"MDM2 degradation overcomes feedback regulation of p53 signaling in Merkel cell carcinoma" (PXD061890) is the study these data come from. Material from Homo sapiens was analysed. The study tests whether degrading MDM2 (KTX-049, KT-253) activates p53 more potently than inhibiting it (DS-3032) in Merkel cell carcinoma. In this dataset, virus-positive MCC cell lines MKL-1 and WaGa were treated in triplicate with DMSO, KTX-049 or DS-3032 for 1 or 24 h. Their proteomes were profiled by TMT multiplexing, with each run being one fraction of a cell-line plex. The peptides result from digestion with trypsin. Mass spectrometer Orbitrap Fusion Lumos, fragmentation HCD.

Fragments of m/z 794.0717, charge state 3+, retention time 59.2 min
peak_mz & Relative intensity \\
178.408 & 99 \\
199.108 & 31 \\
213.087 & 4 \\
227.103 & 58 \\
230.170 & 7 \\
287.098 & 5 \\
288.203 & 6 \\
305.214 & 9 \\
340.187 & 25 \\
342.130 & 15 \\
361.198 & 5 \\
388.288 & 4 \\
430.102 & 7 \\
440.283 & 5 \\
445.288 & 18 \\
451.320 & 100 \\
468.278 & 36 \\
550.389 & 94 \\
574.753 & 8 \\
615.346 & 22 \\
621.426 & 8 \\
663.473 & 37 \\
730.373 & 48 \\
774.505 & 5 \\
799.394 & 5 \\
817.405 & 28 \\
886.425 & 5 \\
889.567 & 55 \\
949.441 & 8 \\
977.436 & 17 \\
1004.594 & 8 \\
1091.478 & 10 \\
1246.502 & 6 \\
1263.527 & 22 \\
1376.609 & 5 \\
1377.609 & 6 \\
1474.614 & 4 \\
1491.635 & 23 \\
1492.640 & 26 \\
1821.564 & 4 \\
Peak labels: 199.11 (int(PE-CO)) | 213.09 (int(DP)) | 227.10 (int(PE)) | 287.10 (int(NGD)) | 305.21 (whole tag) | 340.19 (int(PEI)) | 342.13 (int(DPE)) | 440.28 (a1+) | 445.29 (y5++) | 451.32 (y1+) | 468.28 (b1+) | 550.39 (y2+) | 615.35 (b2+) | 663.47 (y3+) | 730.37 (b3+) | 774.51 (y4-H2O+) | 799.39 (b4-H2O+) | 817.41 (b4+) | 889.57 (y5+) | 949.44 (a5+) | 977.44 (b5+) | 1004.59 (y6+) | 1091.48 (b6+) | 1246.50 (b8-NH3+) | 1263.53 (b8+) | 1376.61 (b9+) | 1377.61 (b9+ isotope) | 1474.61 (b10-NH3+) | 1491.64 (b10+) | 1492.64 (b10+ isotope)
Candidate sequences:
1) (+304.21)-YFDSC(+57.02)NGDLDPEIVK(+304.21) - 0.99
Chemical formula: C93[13C]14H164N20[15N]4O34S
Theoretical neutral mass: 2379.1914 Da
Intensity explained: 83%
Bonds covered: 12 of 14
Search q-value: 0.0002
Source protein: Cyclin-dependent kinase 5 (CDK5, Q00535)
Measured neutral mass: 2379.193 Da